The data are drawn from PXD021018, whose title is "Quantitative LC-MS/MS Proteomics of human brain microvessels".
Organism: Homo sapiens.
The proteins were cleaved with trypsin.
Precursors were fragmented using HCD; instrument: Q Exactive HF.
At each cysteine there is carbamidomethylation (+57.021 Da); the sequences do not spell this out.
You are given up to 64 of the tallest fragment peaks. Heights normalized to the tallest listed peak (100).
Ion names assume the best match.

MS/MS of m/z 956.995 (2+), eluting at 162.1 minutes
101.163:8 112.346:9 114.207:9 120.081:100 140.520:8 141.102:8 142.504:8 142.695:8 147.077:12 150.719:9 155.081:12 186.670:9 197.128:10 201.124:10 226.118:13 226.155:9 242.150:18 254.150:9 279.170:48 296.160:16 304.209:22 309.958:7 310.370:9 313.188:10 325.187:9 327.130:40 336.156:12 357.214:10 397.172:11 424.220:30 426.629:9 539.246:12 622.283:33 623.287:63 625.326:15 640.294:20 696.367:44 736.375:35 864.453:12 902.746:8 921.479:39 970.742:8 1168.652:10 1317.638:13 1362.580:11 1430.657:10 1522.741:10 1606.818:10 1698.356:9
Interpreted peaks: 120.081 = imm F | 279.170 = y2 | 696.367 = b6 | 921.479 = b9 | 625.326 = b5 | 1317.638 = b13 | 226.118 = internal PAG | 864.453 = b8 | 397.172 = internal PPSD
Interpretation: ERIPEAPAGPPSDFGLFL - 0.90
Formula: C89H133N21O26; Monoisotopic mass: 1911.9731 Da; From protein: Talin-1 (TLN1, Q9Y490); Residues: 34-51; Protein's organism: Homo sapiens; Neutral mass: 1911.975 Da; Residues the ladder does not order: E1-E5, P7-A8, P10-D13, F14-L16, F17-L18